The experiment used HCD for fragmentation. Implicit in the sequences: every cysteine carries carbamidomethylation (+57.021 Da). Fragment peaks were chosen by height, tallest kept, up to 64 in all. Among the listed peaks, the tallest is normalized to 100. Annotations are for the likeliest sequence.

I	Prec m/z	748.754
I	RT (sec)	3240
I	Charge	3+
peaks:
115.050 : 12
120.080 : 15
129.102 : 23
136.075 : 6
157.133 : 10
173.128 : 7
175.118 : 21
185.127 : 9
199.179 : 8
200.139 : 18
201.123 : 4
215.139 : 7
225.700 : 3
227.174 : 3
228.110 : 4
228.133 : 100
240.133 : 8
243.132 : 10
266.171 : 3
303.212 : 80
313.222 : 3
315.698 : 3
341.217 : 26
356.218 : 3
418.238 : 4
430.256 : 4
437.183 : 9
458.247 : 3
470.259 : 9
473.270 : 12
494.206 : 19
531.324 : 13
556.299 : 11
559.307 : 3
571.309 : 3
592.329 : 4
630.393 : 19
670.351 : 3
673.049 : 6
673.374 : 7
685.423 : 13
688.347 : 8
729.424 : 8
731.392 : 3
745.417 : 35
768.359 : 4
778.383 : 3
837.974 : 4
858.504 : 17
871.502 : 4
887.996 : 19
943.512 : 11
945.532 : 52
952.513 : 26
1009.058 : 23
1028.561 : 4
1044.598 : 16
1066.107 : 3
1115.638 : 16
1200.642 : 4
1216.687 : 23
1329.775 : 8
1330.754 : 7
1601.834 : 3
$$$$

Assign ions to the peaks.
[(175.118, "y1+ +R"), (303.212, "y2+ +K"), (418.238, "y3+ +D"), (531.324, "y4+ +L"), (630.393, "y5+ +V"), (315.698, "y5++"), (745.417, "y6+ +D"), (858.504, "y7+ +L"), (945.532, "y8+ +S"), (473.270, "y8++"), (1044.598, "y9+ +V"), (1115.638, "y10+ +A"), (1216.687, "y11+ +T"), (1329.775, "y12+ +I"), (887.996, "y16++"), (952.513, "y17++ +E"), (1009.058, "y18++ +L"), (115.050, "b1+ +[Carbamyl]-A"), (228.133, "b2+ +L"), (341.217, "b3+ +L"), (470.259, "b4+ +E"), (571.309, "b5+ +T"), (458.247, "b8++ +SEK"), (1028.561, "b9+ +I"), (1200.642, "b11+ +TA"), (943.512, "y17-H2O++"), (556.299, "b10-H2O++"), (200.139, "a2+"), (313.222, "a3+"), (173.128, "internal SL-CO"), (199.179, "internal LL-CO"), (201.123, "internal SL"), (215.139, "internal IT"), (227.174, "internal LL"), (243.132, "internal LE"), (356.218, "internal LLE")]

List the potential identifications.
[Carbamyl]-ALLETSEKITAVSLDVLDKR - 0.99

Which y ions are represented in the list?
y1, y2, y3, y4, y5, y6, y7, y8, y9, y10, y11, y12, y16, y17 and y18.